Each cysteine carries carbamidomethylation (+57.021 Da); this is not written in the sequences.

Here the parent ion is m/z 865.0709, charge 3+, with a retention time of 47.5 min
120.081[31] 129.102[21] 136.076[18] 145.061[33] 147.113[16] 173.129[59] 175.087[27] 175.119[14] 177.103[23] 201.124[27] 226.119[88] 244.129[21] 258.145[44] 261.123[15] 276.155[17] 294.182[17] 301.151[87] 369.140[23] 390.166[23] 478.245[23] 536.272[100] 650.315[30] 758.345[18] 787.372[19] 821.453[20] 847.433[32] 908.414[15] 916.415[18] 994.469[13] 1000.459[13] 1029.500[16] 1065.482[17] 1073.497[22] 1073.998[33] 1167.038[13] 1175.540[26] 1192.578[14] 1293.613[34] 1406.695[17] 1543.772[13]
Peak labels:
536.27  y4
226.12  b2-18
301.15  b3
258.15  y2-18
1293.61  y10
1074.00  y18^2 13C
145.06  b1
120.08  Imm-F
650.32  y5
1175.54  y20^2
390.17  PYE internal
1073.50  y18^2
244.13  b2
129.10  y1-18
787.37  y6
136.08  Imm-Y
916.42  y7
1406.70  y11
276.16  y2
1029.50  y8
147.11  y1
261.12  PY internal
1167.04  y20-17^2
994.47  y16^2
What it could be:
#1 [+43.0058]-TVGFGTNNSEHITYLEHNPYEK, 0.99
Modifications: carbamylation on the N-terminus
Molecular formula: C114H165N31O39
Share of listed intensity explained: 68%
Bond coverage: 14 of 21
From protein: Cell division cycle 5-like protein (CDC5L, Q99459)
Measured neutral mass: 2592.191 Da
Stretches of unproven order: G5-T6, N7-H11, T13-Y14, P19-Y20

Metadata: Sample species: Homo sapiens. Protein cleavage by trypsin. Fragmentation was done with HCD.